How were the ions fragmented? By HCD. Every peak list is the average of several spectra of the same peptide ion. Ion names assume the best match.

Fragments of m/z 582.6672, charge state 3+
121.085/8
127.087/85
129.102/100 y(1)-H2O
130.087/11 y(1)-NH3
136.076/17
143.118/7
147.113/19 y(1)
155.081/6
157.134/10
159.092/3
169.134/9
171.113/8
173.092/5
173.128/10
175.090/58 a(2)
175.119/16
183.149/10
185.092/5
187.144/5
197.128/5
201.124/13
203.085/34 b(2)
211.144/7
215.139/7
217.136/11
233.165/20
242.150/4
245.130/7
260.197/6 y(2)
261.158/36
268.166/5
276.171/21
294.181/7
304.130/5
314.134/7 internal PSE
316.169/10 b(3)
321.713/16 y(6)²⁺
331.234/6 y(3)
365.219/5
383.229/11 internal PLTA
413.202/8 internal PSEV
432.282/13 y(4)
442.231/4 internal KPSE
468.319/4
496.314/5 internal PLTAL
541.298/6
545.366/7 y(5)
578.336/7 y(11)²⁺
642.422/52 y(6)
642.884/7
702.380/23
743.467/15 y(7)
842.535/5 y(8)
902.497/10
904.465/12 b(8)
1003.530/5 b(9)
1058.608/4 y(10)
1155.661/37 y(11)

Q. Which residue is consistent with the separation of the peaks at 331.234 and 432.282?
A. The residue mass of threonine (T) is 101.048, which matches the gap of 101.048.

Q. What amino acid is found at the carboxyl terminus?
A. Lysine (K)

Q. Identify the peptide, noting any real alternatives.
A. AMIFKPSEVTPLTALK (99%)

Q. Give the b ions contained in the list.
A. b2, b3, b8 and b9.